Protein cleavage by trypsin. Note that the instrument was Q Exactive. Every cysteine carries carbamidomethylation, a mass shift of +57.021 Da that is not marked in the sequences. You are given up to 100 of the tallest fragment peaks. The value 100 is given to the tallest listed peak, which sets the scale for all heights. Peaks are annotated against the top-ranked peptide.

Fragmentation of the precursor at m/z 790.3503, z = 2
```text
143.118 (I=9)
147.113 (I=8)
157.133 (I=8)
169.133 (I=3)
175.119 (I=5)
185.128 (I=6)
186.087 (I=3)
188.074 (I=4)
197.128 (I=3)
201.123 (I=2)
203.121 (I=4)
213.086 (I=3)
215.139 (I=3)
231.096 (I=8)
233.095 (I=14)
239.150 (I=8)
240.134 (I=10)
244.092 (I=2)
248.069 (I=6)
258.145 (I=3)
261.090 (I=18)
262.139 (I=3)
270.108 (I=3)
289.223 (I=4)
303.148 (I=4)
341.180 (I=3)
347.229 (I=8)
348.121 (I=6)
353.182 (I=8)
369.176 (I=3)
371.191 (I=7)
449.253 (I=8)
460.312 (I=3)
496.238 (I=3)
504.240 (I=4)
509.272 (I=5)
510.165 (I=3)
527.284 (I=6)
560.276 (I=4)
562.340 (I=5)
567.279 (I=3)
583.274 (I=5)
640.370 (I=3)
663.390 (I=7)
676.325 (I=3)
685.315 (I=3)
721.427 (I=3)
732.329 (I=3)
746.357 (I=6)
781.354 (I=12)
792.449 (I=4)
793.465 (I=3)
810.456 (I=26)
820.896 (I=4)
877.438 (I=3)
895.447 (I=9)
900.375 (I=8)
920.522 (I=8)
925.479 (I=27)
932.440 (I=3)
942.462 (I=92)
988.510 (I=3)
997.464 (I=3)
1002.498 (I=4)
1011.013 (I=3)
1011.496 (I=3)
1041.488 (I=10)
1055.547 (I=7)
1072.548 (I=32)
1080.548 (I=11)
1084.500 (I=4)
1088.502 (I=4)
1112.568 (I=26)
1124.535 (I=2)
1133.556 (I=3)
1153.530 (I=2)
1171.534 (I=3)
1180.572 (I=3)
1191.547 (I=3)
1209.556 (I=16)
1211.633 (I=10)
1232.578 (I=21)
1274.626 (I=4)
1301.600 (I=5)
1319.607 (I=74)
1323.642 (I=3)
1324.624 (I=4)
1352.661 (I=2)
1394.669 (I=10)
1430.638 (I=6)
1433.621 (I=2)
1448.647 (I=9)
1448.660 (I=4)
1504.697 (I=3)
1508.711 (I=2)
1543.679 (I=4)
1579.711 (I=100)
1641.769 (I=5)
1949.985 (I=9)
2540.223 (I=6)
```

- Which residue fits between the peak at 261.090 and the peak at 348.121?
  Gap: 87.031 | Match: serine (S) | Residue mass: 87.032

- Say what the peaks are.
  y1: 147.113
a2: 233.095
b2: 261.090
y2: 289.223
b3: 348.121
y3: 449.253
internal-SCFD: 510.165
y4: 562.340
y5: 663.390
parent-H2O++: 781.354
y6-H2O: 792.449
y6: 810.456
y7: 925.479
y8: 1072.548
y9: 1232.578
y10-H2O: 1301.600
y10: 1319.607
y11-H2O: 1430.638
y11: 1448.660

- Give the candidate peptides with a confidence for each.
  MESCFDFTLCK[Methyl]K
Estimated confidence: highly likely, 85%
Alternative assignments: MESCFDFTLCKK[Methyl] - less likely, 5%
Localization is not certain.

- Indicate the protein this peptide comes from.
  Exostosin-1 (EXT1, Q16394), residues 100 to 111.